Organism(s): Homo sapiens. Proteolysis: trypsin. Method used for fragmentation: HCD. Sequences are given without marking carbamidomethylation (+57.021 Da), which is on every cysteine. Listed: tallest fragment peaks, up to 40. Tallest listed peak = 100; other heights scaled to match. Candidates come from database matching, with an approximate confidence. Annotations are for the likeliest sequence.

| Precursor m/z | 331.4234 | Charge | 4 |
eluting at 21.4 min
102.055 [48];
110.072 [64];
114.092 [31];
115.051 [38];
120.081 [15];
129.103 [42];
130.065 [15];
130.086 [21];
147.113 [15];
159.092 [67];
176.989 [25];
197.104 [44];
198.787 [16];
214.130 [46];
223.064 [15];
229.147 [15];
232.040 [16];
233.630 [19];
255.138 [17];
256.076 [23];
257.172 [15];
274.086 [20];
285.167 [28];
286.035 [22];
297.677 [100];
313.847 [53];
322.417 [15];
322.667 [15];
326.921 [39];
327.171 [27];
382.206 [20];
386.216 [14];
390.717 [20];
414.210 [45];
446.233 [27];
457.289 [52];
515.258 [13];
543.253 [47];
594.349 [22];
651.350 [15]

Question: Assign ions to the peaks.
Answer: Imm-E (102.055), Imm-H (110.072), y1-H2O (129.103), y1-NH3 (130.086), y1 (147.113), Imm-W (159.092), b2-NH3 (197.104), y5+++ (198.787), b2 (214.130), y4++ (229.147), a3 (257.172), b3 (285.167), y5++ (297.677), p-H2O++++ (326.921), p-NH3++++ (327.171), y6-NH3++ (382.206), a4 (386.216), y6++ (390.717), b4 (414.210), y7-H2O++ (446.233), y4 (457.289), a5 (515.258), b5 (543.253), y5 (594.349)

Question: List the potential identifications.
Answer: GRAEEWHGRPK (very strong)

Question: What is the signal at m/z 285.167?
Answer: m/z 285.167 is due to b3, that is, the first 3 residues (GRA), charge 1+.